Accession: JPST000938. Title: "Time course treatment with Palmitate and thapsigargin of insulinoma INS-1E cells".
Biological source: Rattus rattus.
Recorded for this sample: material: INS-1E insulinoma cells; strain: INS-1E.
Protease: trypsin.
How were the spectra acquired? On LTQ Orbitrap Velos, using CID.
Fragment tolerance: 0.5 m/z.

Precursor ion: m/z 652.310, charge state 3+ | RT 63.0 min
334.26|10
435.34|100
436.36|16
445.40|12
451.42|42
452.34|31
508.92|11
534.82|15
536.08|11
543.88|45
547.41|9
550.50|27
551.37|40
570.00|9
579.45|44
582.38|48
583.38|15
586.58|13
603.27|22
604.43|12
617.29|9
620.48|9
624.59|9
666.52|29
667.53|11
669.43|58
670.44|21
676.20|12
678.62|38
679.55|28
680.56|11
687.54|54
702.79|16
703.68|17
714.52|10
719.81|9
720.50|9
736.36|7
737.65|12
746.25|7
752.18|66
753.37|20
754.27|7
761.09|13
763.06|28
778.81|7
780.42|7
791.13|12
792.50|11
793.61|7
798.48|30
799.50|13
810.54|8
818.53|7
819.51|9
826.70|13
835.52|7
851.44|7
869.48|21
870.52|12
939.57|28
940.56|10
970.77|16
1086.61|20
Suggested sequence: [+304.2054]-FVDSGEM[+15.9949]AESFPYR
Reliability: 0.99
PTMs: an iTRAQ 8-plex tag on the N-terminus and oxidation on M7 | Elemental formula: C80[13C]7H127N20[15N]O28S | Calculated monoisotopic mass: 1953.9085 Da | Matched intensity: 63% | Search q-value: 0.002 | Protein match: histone acetyltransferase (Ep300, A0ABK0LGW0) | Precursor neutral mass: 1953.908 Da | Residues whose order the peaks leave open: F1-V2, S4-G5, P12-R14
Annotated peaks:
334.26|10 "?"
435.34|100 "y3"
436.36|16 "y3 M+1"
445.40|12 "?"
451.42|42 "?"
452.34|31 "?"
508.92|11 "y8++"
534.82|15 "b7-H2O++"
536.08|11 "?"
543.88|45 "b7++"
547.41|9 "?"
550.50|27 "?"
551.37|40 "b2"
570.00|9 "?"
579.45|44 "b8++"
582.38|48 "y4"
583.38|15 "y4 M+1"
586.58|13 "?"
603.27|22 "?"
604.43|12 "?"
617.29|9 "?"
620.48|9 "?"
624.59|9 "?"
666.52|29 "b3"
667.53|11 "b3 M+1"
669.43|58 "y5"
670.44|21 "y5 M+1"
676.20|12 "?"
678.62|38 "b10-H2O++"
679.55|28 "?"
680.56|11 "?"
687.54|54 "b10++"
702.79|16 "y12++"
703.68|17 "?"
714.52|10 "?"
719.81|9 "?"
720.50|9 "?"
736.36|7 "?"
737.65|12 "?"
746.25|7 "?"
752.18|66 "b11-H2O++ or y13++"
753.37|20 "?"
754.27|7 "?"
761.09|13 "b11++"
763.06|28 "?"
778.81|7 "?"
780.42|7 "y6-H2O"
791.13|12 "?"
792.50|11 "b5-H2O"
793.61|7 "b5-H2O M+1"
798.48|30 "y6"
799.50|13 "y6 M+1"
810.54|8 "b5"
818.53|7 "?"
819.51|9 "?"
826.70|13 "?"
835.52|7 "?"
851.44|7 "y7-H2O"
869.48|21 "y7"
870.52|12 "y7 M+1"
939.57|28 "b6"
940.56|10 "b6 M+1"
970.77|16 "?"
1086.61|20 "b7"